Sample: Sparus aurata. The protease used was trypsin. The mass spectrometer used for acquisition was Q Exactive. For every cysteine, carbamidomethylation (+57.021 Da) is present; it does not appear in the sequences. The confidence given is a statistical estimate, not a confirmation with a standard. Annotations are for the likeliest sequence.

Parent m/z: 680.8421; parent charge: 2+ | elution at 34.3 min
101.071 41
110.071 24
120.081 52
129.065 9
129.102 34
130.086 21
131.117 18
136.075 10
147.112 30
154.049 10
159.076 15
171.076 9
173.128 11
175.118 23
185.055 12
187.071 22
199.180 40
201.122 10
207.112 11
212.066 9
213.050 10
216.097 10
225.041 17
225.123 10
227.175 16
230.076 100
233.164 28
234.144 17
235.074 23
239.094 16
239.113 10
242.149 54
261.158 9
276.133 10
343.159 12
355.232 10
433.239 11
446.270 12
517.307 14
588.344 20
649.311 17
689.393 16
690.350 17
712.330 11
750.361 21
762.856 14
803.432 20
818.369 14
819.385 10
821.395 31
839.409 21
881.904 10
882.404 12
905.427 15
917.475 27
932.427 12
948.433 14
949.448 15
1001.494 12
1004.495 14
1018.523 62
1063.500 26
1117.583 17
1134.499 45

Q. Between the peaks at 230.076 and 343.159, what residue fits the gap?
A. The match is leucine or isoleucine (L/I): gap 113.083, residue mass 113.084.

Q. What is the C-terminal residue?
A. Arginine, i.e. R.

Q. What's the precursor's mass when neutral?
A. By the relation M = (m/z − 1.00728) × 2, M is 1359.670 Da.

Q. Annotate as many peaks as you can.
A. {"175.118": "y1 +R", "446.270": "y4 +ATV", "517.307": "y5 +A", "588.344": "y6 +A", "689.393": "y7 +T", "803.432": "y8 +N", "917.475": "y9 +N", "1018.523": "y10 +T", "230.076": "b2 +DN", "343.159": "b3 +I", "1001.494": "y10-NH3", "212.066": "b2-H2O", "213.050": "b2-NH3"}

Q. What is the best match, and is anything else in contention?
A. DNITNNTAAATVR (99%)
Likely co-fragmented peptide: DALNQATSQAESK (2+, m/z 681.83): y1 147.112, b2 187.071, y2 234.144, y6 649.311, y7 750.361, y8 821.395, y9 949.448, y10 1063.500